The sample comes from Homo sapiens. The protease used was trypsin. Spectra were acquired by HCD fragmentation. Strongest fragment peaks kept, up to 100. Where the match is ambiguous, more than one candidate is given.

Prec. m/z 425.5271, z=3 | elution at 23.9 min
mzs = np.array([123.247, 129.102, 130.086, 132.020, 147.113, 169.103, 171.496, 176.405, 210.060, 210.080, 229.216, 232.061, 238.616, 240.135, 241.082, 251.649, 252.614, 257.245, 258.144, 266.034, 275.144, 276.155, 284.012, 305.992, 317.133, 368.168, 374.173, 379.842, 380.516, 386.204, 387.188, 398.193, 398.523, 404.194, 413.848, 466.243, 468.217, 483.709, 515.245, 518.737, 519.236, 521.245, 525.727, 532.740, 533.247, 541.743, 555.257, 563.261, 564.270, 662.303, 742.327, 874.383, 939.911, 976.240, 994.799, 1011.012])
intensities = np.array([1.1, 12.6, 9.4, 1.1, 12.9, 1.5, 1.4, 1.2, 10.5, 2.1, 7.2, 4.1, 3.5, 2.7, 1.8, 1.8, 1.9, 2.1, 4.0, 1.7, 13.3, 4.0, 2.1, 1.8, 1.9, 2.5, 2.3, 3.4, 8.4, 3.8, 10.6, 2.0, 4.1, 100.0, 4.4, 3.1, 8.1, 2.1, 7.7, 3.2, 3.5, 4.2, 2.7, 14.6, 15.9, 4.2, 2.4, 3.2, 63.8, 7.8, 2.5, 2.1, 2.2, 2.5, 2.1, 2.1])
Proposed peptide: M[Oxidation]PRPDEEQEK
Probability correct: 0.99
Other candidates: n/a
Precursor mass error: -1.1 ppm
Explained intensity: 64%
Protein's organism: Homo sapiens
Observed mass: 1273.559 Da
Residues the ladder does not order: P2-R3, P4-D5, E7-Q8
Labelled peaks: 129.10 is y1-H2O, 130.09 is y1-NH3, 147.11 is y1, 258.14 is y2-H2O, 276.16 is y2, 386.20 is y3-H2O, 387.19 is y3-NH3, 404.19 is parent-CH4SO+++, 466.24 is int(PRPD), 515.25 is y4-H2O, 533.25 is y4, 555.26 is y9-H2O++, 564.27 is y9++, 662.30 is y5, 742.33 is b6, 874.38 is y7